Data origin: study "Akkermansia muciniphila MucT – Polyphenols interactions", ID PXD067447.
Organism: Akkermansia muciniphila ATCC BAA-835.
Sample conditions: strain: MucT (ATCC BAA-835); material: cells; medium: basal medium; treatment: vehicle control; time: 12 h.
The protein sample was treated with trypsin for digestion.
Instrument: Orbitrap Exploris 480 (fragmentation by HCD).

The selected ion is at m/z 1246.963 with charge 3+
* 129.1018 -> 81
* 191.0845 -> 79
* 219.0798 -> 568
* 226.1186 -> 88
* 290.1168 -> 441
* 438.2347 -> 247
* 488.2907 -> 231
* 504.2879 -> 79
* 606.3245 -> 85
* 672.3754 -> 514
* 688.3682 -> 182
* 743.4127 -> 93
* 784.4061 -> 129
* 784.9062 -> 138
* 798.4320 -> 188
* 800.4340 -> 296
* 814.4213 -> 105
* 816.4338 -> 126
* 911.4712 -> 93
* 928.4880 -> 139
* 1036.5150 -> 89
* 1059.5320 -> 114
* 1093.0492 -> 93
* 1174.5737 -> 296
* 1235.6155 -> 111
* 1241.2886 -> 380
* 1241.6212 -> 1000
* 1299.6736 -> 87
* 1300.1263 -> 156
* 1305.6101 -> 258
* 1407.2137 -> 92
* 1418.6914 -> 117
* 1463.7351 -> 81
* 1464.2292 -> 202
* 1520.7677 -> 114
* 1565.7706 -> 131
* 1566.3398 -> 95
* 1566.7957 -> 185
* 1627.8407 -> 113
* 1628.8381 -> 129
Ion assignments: 1241.6212 = y11, 784.4061 = y14(2+) +LGR, 1463.7351 = y26(2+), 1241.2886 = prec-NH3(3+), 784.9062 = y14(2+) 13C, 1464.2292 = y26(2+) 13C
Potential peptides:
1. QTIDELLNTINHYLGMSIDLGRAPTPEEIEEAR	60%
2. none of these	40%
Neutral mass: 3737.867 Da